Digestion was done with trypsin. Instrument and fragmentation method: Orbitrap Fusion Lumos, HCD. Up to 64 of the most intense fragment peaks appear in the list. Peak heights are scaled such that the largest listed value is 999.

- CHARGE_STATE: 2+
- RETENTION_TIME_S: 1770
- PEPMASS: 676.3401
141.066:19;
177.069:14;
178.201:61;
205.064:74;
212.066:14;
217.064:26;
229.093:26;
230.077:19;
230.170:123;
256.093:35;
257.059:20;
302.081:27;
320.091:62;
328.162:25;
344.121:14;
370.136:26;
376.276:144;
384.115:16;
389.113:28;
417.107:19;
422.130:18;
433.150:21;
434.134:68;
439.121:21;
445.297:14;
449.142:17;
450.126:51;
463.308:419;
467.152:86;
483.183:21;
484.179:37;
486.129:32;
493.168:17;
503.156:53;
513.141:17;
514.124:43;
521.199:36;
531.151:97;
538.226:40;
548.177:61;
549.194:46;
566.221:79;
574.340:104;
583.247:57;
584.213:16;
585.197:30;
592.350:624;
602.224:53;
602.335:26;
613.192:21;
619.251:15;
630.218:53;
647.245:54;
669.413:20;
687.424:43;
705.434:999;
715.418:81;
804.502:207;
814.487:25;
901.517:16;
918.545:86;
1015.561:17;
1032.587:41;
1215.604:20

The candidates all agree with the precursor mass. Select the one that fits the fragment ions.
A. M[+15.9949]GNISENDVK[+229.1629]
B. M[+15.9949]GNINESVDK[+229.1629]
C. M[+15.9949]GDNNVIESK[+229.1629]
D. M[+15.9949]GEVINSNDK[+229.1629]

C, which is M[+15.9949]GDNNVIESK[+229.1629]. Ion types: b and y; matched: 2 for A, 2 for B, 12 for C and 2 for D.

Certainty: high
Peaks accounted for:
141.066  b2-CH4SO
177.069  a2
205.064  b2
229.093  int NN
230.077  int DN
230.170  cleaved tag
256.093  b3-CH4SO
302.081  b3-H2O
320.091  b3
328.162  int NNV
344.121  int DNN
370.136  b4-CH4SO
376.276  y1
417.107  b4-NH3
434.134  b4
445.297  y2-H2O
463.308  y2
484.179  b5-CH4SO
531.151  b5-NH3
548.177  b5
574.340  y3-H2O
583.247  b6-CH4SO
592.350  y3
619.251  a6
630.218  b6-NH3
647.245  b6
687.424  y4-H2O
705.434  y4
804.502  y5
901.517  y6-NH3
918.545  y6
1015.561  y7-NH3
1032.587  y7